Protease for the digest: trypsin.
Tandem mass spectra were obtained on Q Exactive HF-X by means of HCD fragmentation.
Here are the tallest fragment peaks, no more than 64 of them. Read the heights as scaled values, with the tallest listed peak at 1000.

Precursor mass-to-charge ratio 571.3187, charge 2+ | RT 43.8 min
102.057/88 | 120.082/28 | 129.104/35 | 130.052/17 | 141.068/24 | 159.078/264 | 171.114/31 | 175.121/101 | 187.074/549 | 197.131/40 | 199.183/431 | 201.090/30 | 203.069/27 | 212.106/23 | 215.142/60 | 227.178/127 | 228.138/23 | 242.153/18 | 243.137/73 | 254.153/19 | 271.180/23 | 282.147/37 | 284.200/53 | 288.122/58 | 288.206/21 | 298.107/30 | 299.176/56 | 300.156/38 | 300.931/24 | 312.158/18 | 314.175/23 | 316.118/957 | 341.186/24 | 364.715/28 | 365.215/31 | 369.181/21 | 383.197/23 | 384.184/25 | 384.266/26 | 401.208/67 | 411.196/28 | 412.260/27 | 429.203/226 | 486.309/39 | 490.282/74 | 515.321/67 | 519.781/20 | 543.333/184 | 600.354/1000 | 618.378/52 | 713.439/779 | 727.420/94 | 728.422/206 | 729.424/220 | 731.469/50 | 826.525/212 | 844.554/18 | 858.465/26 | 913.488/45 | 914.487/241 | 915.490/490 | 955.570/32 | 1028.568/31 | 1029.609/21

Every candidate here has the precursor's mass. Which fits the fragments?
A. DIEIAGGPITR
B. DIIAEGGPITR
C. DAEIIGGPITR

C

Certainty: 90%
Fragment ions:
600.354  y6
316.118  b3
713.439  y7
187.074  b2
199.183  int II-CO
159.078  a2
429.203  b4
826.525  y8
543.333  y5
227.178  int II
175.121  y1
102.057  E immonium
243.137  int EI
401.208  a4
215.142  int IT
288.122  a3
284.200  int IIG
197.131  int IT-H2O
486.309  y4
955.570  y9
171.114  int IG
298.107  b3-H2O
201.090  int AE
411.196  b4-H2O
212.106  int GGP
228.138  int IGG
314.175  int AEI